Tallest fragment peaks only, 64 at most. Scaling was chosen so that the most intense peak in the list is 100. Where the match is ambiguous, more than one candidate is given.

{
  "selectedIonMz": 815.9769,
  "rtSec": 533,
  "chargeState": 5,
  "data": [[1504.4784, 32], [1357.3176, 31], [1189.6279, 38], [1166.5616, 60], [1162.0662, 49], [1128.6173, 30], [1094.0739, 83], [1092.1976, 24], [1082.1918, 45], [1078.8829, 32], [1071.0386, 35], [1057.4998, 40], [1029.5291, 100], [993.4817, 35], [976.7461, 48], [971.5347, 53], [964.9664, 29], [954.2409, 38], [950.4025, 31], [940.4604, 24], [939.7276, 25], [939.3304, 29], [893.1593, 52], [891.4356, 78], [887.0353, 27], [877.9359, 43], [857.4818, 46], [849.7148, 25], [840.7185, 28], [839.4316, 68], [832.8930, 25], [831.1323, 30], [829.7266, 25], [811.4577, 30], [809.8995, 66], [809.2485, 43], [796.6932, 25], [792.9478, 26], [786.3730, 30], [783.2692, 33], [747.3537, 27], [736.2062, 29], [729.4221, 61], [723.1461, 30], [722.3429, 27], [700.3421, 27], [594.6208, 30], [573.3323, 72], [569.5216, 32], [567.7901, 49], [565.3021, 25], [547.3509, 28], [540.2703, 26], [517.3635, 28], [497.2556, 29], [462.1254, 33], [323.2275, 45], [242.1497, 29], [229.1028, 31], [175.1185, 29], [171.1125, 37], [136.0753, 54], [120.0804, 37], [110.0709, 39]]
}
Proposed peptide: (tmtpro)-LVHDMNHPPSGEYFGQC(cam)GGC(cam)GEDVVGDGAGVVALDR
Chance of being right: 90%
Mods: a TMTpro tag on the N-terminus, carbamidomethylation on C17 and carbamidomethylation on C20
Molecular formula: C166[13C]7H264N48[15N]2O58S3
Calculated mass: 4074.8583 Da
Precursor error: -2.5 ppm
Matched intensity: 38%
Bonds covered: 14 of 35
Protein: Thyroid receptor-interacting protein 6 (TRIP6, Q15654)
Position in protein: 263-298
Precursor neutral mass: 4074.848 Da
Residues the ladder does not order: L1-V2, H3-G11, C17-G19, C20-D23, G26-D27, G28-A29, G30-V31, V32-D35
Peak identities: 110.07 immonium H | 120.08 immonium F | 136.08 immonium Y | 175.12 y1 | 462.13 internal-C(cam)GED | 497.26 b11^3 | 517.36 b2 | 540.27 b12^3 | 567.79 b7-NH3^2 | 573.33 y5 | 594.62 b13^3 | 729.42 y7 | 796.69 b19^3 | 809.90 b12^2 | 857.48 y9 | 891.44 b13^2 | 950.40 b23^3 | 964.97 b14^2 | 993.48 b15^2 | 1029.53 y11 | 1057.50 b16^2

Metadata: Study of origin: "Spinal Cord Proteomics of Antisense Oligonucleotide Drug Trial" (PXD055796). In terms of species, the sample is from Homo sapiens. Conditions of this sample: run type: fraction series; material: spinal cord tissue; extract: high-pH reversed-phase peptide fraction; fraction: 56. The proteins were cleaved with trypsin. Instrument: Orbitrap Astral, HCD.